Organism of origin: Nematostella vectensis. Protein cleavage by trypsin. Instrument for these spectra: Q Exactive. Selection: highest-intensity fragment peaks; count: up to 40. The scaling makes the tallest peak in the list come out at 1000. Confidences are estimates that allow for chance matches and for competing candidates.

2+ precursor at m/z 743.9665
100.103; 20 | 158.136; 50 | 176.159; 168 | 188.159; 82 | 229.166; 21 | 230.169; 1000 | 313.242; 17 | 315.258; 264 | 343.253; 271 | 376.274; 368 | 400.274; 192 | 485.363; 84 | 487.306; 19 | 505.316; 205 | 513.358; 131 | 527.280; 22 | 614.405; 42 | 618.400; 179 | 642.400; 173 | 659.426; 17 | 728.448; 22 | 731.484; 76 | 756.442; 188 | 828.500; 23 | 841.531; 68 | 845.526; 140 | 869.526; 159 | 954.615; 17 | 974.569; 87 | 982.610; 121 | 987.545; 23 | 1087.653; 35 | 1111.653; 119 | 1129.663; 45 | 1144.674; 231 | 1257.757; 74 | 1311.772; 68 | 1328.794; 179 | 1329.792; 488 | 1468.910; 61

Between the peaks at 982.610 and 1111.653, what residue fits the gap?
The two peaks differ by 129.043; this matches glutamate (E), residue mass 129.043.

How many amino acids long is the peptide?
A total of 9 residues.

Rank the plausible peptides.
[TMT6plex]-IGLENLLEK[TMT6plex], probability 99%

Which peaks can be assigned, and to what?
- 230.169: intact tag
- 315.258: a1
- 343.253: b1
- 376.274: y1
- 400.274: b2
- 485.363: a3
- 487.306: y2-H2O
- 505.316: y2
- 513.358: b3
- 614.405: a4
- 618.400: y3
- 642.400: b4
- 728.448: a5
- 731.484: y4
- 756.442: b5
- 828.500: y5-NH3
- 841.531: a6
- 845.526: y5
- 869.526: b6
- 954.615: a7
- 974.569: y6
- 982.610: b7
- 1087.653: y7
- 1111.653: b8
- 1144.674: y8

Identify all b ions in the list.
b1, b2, b3, b4, b5, b6, b7 and b8.

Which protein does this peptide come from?
Vesicle tethering protein Uso1/P115-like head domain-containing protein (NEMVEDRAFT_v1g181511, A7RSQ0), residues 574 to 582.

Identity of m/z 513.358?
The signal at m/z 513.358 corresponds to b3, namely the first 3 residues (IGL), charge 1+.